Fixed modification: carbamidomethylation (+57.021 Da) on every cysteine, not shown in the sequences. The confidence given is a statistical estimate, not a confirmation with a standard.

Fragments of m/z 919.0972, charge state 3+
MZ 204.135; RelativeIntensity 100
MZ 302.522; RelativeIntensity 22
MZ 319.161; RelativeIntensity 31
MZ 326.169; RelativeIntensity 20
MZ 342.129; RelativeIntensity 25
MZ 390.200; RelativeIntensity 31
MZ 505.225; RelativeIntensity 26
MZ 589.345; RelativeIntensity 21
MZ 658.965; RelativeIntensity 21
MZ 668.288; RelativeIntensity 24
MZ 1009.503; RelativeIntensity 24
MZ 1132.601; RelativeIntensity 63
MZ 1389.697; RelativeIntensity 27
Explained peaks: 204.135 -> y2, 319.161 -> y3, 390.200 -> y4, 505.225 -> y5, 668.288 -> y6
Plausible peptides:
  ANPSYEGLDYHALNAMLNLYDADGK (prob. 60%)
  another sequence or form (prob. 40%)
Neutral mass: 2754.270 Da

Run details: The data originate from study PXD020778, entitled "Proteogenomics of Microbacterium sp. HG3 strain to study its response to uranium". Taxon: Microbacterium sp. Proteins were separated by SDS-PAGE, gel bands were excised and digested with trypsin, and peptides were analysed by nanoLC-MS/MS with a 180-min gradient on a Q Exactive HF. Sample details: strain: HG3. Proteins were subjected to digestion with trypsin. The data come from Q Exactive HF.